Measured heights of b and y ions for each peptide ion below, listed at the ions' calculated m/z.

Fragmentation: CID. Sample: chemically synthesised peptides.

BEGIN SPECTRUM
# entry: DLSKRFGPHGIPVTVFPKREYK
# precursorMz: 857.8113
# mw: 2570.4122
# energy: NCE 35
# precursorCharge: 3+
Ion m/z    norm. int. ion
298.164    0.023      y4 2+
310.176    0.036      y2
316.150    0.010      b3
374.211    0.003      b6 2+
402.722    0.002      b7 2+
410.737    0.007      y6 2+
439.219    0.025      y3
444.245    0.008      b4
451.248    0.003      b8 2+
484.272    0.025      y7 2+
519.778    0.120      b9 2+
533.806    0.097      y8 2+
548.288    0.172      b10 2+
584.330    0.088      y9 2+
595.320    0.040      y4
600.346    0.029      b5
604.830    0.939      b11 2+
633.864    0.019      y10 2+
653.357    0.092      b12 2+
682.390    0.393      y11 2+
702.891    0.245      b13 2+
723.415    0.031      y5
738.932    0.073      y12 2+
747.415    0.064      b6
753.415    0.134      b14 2+
767.443    0.081      y13 2+
802.949    0.510      b15 2+
804.436    0.151      b7
820.468    0.553      y6
835.972    0.110      y14 2+
876.483    0.261      b16 2+
884.499    0.046      y15 2+
901.489    0.030      b8
913.010    0.018      y16 2+
925.010    0.022      b17 2+
967.536    0.429      y7
986.544    0.070      y17 2+
1038.548   0.104      b9
1064.594   0.053      y18 2+
1066.604   0.183      y8
1095.569   0.065      b10
1128.642   0.026      y19 2+
1131.629   0.296      b20 2+
1167.652   0.281      y9
1172.158   0.037      y20 2+
1208.653   0.634      b11
1213.161   0.054      b21 2+
1228.700   0.007      y21 2+
1266.720   0.062      y10
1305.706   0.001      b12
1363.773   1.000      y11
1404.775   0.010      b13
1476.857   0.010      y12
1505.822   0.004      b14
1533.879   0.036      y13
1604.891   0.012      b15
1670.938   0.001      y14
1751.959   0.005      b16
1825.012   0.001      y16
END SPECTRUM

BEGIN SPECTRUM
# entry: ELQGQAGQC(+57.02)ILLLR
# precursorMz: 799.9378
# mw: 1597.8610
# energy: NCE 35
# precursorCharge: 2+
Ion m/z    norm. int. ion
243.134    0.005      b2
288.203    0.197      y2
371.193    0.027      b3
401.287    0.450      y3
428.214    0.031      b4
486.787    0.013      y8 2+
514.371    0.500      y4
522.305    0.030      y9 2+
556.273    0.121      b5
586.334    0.016      y10 2+
614.845    0.036      y11 2+
627.310    0.281      b6
627.455    0.281      y5
678.874    0.386      y12 2+
684.331    0.037      b7
735.417    0.022      y13 2+
787.486    0.325      y6
812.390    0.033      b8
915.544    0.163      y7
972.420    1.000      b9
972.566    1.000      y8
1043.603   0.691      y9
1085.504   0.130      b10
1171.662   0.134      y10
1198.589   0.217      b11
1228.683   0.218      y11
1311.673   0.168      b12
1356.742   0.017      y12
1424.757   0.196      b13
1469.826   0.008      y13
END SPECTRUM

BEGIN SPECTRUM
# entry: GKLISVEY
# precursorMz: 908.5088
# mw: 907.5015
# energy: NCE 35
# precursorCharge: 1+
Ion m/z    norm. int. ion
299.208    0.037      b3
311.124    0.019      y2
410.192    0.080      y3
412.292    0.296      b4
497.224    0.031      y4
499.324    0.126      b5
598.392    1.000      b6
610.308    0.107      y5
723.392    0.076      y6
727.435    0.839      b7
851.487    0.008      y7
END SPECTRUM

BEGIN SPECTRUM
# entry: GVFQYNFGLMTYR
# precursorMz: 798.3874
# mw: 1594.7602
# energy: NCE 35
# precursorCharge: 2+
Ion m/z    norm. int. ion
304.166    0.064      b3
338.182    0.218      y2
432.224    0.119      b4
439.230    0.666      y3
444.226    0.024      y7 2+
501.247    0.012      y8 2+
570.270    0.970      y4
595.287    0.303      b5
646.808    0.303      y10 2+
683.354    0.316      y5
709.330    0.192      b6
720.342    0.818      y11 2+
740.376    1.000      y6
769.877    0.041      y12 2+
856.399    0.291      b7
887.444    0.554      y7
913.420    0.068      b8
1001.487   0.929      y8
1026.504   0.369      b9
1157.545   0.336      b10
1164.551   0.777      y9
1258.593   0.144      b11
1292.609   0.163      y10
1421.656   0.085      b12
1439.678   0.030      y11
1538.746   0.001      y12
END SPECTRUM

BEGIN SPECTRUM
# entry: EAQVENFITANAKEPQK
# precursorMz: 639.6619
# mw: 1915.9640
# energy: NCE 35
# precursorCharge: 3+
Ion m/z    norm. int. ion
201.087    0.004      b2
251.137    0.001      y4 2+
275.171    0.001      y2
315.184    0.001      y5 2+
329.146    0.015      b3
350.703    0.002      y6 2+
372.224    0.005      y3
407.725    0.014      y7 2+
428.214    0.010      b4
443.243    0.013      y8 2+
493.767    0.058      y9 2+
501.267    0.010      y4
550.309    0.071      y10 2+
557.257    0.009      b5
623.843    0.087      y11 2+
629.362    0.010      y5
671.299    0.004      b6
680.865    0.383      y12 2+
700.399    0.003      y6
745.386    1.000      y13 2+
773.381    0.006      b14 2+
794.920    0.558      y14 2+
814.442    0.003      y7
818.368    0.002      b7
821.907    0.008      b15 2+
858.949    0.086      y15 2+
885.936    0.003      b16 2+
894.468    0.007      y16 2+
931.452    0.001      b8
986.527    0.003      y9
1032.500   0.001      b9
1099.611   0.001      y10
1103.537   0.001      b10
1246.679   0.001      y11
END SPECTRUM

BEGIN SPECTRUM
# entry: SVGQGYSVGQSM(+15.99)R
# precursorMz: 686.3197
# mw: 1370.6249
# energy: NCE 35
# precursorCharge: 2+
Ion m/z    norm. int. ion
244.129    0.008      b3
322.154    0.029      y2
347.171    0.002      y6 2+
372.188    0.060      b4
409.186    0.242      y3
429.209    0.030      b5
472.219    0.009      y8 2+
500.729    0.032      y9 2+
537.245    0.115      y4
564.759    0.077      y10 2+
592.273    0.155      b6
593.269    0.967      y11 2+
594.266    1.000      y5
679.305    0.018      b7
693.335    0.136      y6
778.373    0.124      b8
780.367    0.641      y7
835.394    0.026      b9
943.430    0.173      y8
963.453    0.082      b10
1000.452   0.464      y9
1050.485   0.022      b11
1128.510   0.015      y10
1185.532   0.079      y11
1197.521   0.026      b12
END SPECTRUM

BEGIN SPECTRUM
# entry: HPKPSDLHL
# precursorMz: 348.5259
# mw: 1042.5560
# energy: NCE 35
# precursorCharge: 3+
Ion m/z    norm. int. ion
118.063    0.001      b2 2+
132.102    0.130      y1
135.084    0.001      y2 2+
182.111    0.001      b3 2+
230.637    0.014      b4 2+
235.119    0.090      b2
249.140    0.002      y4 2+
269.161    0.040      y2
274.153    0.013      b5 2+
292.656    0.004      y5 2+
331.666    0.133      b6 2+
341.182    0.090      y6 2+
363.214    0.014      b3
382.245    0.122      y3
388.208    0.211      b7 2+
405.229    0.037      y7 2+
453.756    1.000      y8 2+
456.738    0.758      b8 2+
460.267    0.001      b4
497.272    0.031      y4
547.299    0.006      b5
584.304    0.034      y5
662.326    0.011      b6
681.357    0.347      y6
775.410    0.044      b7
809.452    0.001      y7
END SPECTRUM

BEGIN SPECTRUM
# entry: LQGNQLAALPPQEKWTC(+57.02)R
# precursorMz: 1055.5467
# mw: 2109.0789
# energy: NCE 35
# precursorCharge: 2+
Ion m/z    norm. int. ion
299.171    0.001      b3
335.150    0.001      y2
413.214    0.006      b4
436.197    0.008      y3
541.273    0.007      b5
601.293    0.004      y9 2+
622.277    0.028      y4
654.357    0.008      b6
693.353    0.005      y11 2+
725.394    0.009      b7
728.872    0.002      y12 2+
750.372    0.035      y5
785.414    0.003      y13 2+
796.431    0.031      b8
837.952    0.004      b15 2+
849.443    0.010      y14 2+
879.414    0.017      y6
906.465    0.007      y15 2+
909.515    0.080      b9
968.491    0.002      b17 2+
999.005    0.005      y17 2+
1006.568   0.005      b10
1007.473   0.006      y7
1104.526   0.037      y8
1201.578   1.000      y9
1231.679   0.006      b12
1314.662   0.109      y10
1360.722   0.008      b13
1385.699   0.090      y11
1456.737   0.074      y12
1488.817   0.003      b14
1569.821   0.024      y13
1674.896   0.009      b15
1697.879   0.002      y14
1775.944   0.003      b16
1868.944   0.003      y16
1935.974   0.001      b17
END SPECTRUM

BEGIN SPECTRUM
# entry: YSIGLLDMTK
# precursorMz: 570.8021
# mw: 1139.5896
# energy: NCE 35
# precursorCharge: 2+
Ion m/z    norm. int. ion
248.160    0.027      y2
251.103    0.192      b2
360.702    0.006      y6 2+
364.187    0.025      b3
379.201    0.073      y3
421.208    0.057      b4
445.754    0.288      y8 2+
489.270    0.023      y9 2+
494.228    0.279      y4
534.292    0.124      b5
607.312    0.500      y5
647.376    0.073      b6
720.396    0.196      y6
762.403    0.059      b7
777.417    1.000      y7
890.502    0.702      y8
893.444    0.025      b8
977.534    0.118      y9
994.491    0.025      b9
END SPECTRUM

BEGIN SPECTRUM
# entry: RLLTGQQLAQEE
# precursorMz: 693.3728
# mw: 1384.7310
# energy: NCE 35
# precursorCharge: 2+
Ion m/z    norm. int. ion
270.192    0.021      b2
277.103    0.097      y2
335.206    0.001      b6 2+
383.277    0.121      b3
399.235    0.006      b7 2+
405.162    0.115      y3
455.777    0.042      b8 2+
476.199    0.152      y4
484.324    0.077      b4
491.296    0.091      b9 2+
541.346    0.050      b5
555.325    0.178      b10 2+
589.283    0.123      y5
619.846    1.000      b11 2+
669.404    0.130      b6
717.341    0.066      y6
797.463    0.202      b7
845.400    0.014      y7
902.421    0.049      y8
910.547    0.529      b8
981.584    0.528      b9
1003.469   0.108      y9
1109.643   0.445      b10
1116.553   0.024      y10
1229.637   0.001      y11
1238.685   0.012      b11
END SPECTRUM

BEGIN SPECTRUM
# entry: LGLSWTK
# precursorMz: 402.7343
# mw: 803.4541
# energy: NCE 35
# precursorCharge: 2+
Ion m/z    norm. int. ion
147.113    0.035      y1
171.113    0.318      b2
248.160    0.051      y2
261.140    0.003      y4 2+
284.197    0.114      b3
317.682    0.158      y5 2+
346.192    0.004      y6 2+
371.229    0.039      b4
434.240    0.119      y3
521.272    0.712      y4
557.308    0.017      b5
634.356    0.914      y5
658.356    0.025      b6
691.377    1.000      y6
END SPECTRUM

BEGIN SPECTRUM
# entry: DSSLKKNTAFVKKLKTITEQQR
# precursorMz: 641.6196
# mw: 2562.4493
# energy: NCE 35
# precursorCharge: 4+
Ion m/z    norm. int. ion
203.066    0.027      b2
216.122    0.017      y3 2+
220.462    0.008      b6 3+
258.477    0.018      b7 3+
266.142    0.018      b5 2+
290.098    0.041      b3
292.159    0.021      b8 3+
303.178    0.053      y2
330.190    0.022      b6 2+
331.167    0.034      y5 2+
335.189    0.019      y8 3+
387.211    0.051      b7 2+
387.709    0.051      y6 2+
403.182    0.035      b4
415.582    0.046      y10 3+
431.236    0.202      y3
438.233    0.056      y7 2+
440.582    0.038      b12 3+
458.281    0.064      y11 3+
473.254    0.075      b9 2+
483.280    0.037      b13 3+
491.303    0.088      y12 3+
502.280    0.090      y8 2+
520.975    0.057      b14 3+
540.326    0.170      y13 3+
558.822    0.258      y9 2+
560.279    0.399      y4
563.673    1.000      b15 3+
564.005    1.000      y14 3+
596.322    0.280      b11 2+
597.356    0.450      b16 3+
597.688    0.450      y15 3+
622.870    0.408      y10 2+
635.051    0.060      b17 3+
635.702    0.051      y16 3+
659.372    0.095      b6
660.370    0.167      b12 2+
661.326    0.755      y5
668.733    0.172      b18 3+
678.400    0.304      y17 3+
686.917    0.483      y11 2+
711.747    0.227      b19 3+
721.099    0.277      y18 3+
724.417    0.167      b13 2+
736.451    0.483      y12 2+
754.434    0.150      b20 3+
773.415    0.195      b7
774.410    0.413      y6
780.959    0.232      b14 2+
787.804    0.214      y20 3+
797.120    0.249      b21 3+
809.986    0.832      y13 2+
816.815    0.072      y21 3+
845.007    0.174      b15 2+
845.504    0.407      y14 2+
874.463    0.068      b8
875.458    0.514      y7
895.530    0.039      b16 2+
896.028    0.114      y15 2+
945.500    0.074      b9
952.072    0.052      b17 2+
953.049    0.049      y16 2+
1002.596   0.008      b18 2+
1003.553   0.076      y8
1017.097   0.019      y17 2+
1092.568   0.034      b10
1116.637   0.049      y9
1137.686   0.008      y19 2+
1181.203   0.001      y20 2+
1191.637   0.038      b11
1224.719   0.003      y21 2+
1244.732   0.015      y10
1319.732   0.010      b12
1372.827   0.002      y11
1447.827   0.003      b13
END SPECTRUM